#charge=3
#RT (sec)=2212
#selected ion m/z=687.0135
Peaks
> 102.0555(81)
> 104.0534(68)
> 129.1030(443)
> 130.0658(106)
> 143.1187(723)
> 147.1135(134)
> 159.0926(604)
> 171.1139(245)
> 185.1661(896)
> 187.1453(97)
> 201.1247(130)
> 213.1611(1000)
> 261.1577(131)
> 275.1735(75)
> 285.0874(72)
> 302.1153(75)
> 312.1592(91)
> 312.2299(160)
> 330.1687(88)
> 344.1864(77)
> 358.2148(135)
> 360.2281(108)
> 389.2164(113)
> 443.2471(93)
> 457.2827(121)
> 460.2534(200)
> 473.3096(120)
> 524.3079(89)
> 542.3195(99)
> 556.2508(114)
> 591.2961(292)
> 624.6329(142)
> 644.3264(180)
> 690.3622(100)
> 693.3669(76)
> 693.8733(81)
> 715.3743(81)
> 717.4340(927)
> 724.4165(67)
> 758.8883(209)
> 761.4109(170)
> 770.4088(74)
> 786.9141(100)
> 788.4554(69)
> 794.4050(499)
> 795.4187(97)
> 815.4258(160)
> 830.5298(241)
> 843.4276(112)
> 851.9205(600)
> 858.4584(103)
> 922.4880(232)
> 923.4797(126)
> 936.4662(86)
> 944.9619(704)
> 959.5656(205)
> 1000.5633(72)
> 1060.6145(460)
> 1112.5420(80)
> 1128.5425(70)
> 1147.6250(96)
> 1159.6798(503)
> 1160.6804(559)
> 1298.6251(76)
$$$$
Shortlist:
1) AVWDAMRPELEAVMANQK - confident
Mods: none; Matched intensity: 38%; Bonds covered: 12 of 17; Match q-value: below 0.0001; From protein: Bacterial extracellular solute-binding protein (DEACI_0577, A0A8S0XBP5); Protein positions: 384-401; Neutral mass: 2058.019 Da; Order not shown by the fragments: A1-V2, R7-E11
Peak identities: 102.06 [immonium E], 104.05 [immonium M], 129.10 [y(1)-H2O], 143.12 [a(2)], 147.11 [y(1)], 159.09 [immonium W], 171.11 [b(2)], 275.17 [y(2)], 389.22 [y(3)], 460.25 [y(4)], 591.30 [y(5)], 690.36 [y(6)], 693.37 [y(12)++], 693.87 [y(12)++ iso1], 758.89 [y(13)++], 794.41 [y(14)++], 851.92 [y(15)++], 944.96 [y(16)++], 1298.63 [b(11)]
Probably mixed in: IVVTEIPFLVNK [z=2] - 213.16 [b(2)], 261.16 [y(2)], 312.23 [b(3)], 360.23 [y(3)], 473.31 [y(4)], 542.32 [b(5)], 717.43 [y(6)], 959.57 [y(8)], 1060.61 [y(9)], 1159.68 [y(10)]

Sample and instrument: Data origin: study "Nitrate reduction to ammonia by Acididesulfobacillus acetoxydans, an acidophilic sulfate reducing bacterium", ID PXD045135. Sample organism: Acididesulfobacillus acetoxydans. Recorded for this sample: strain: DSM 29876; material: cells; medium: anoxic basal medium with glycerol and yeast extract; time: mid-exponential phase; treatment: sulfate as electron acceptor (20 mM sulfate). Proteins were subjected to digestion with trypsin. The instrument was Orbitrap Exploris 480, and the fragmentation method was HCD.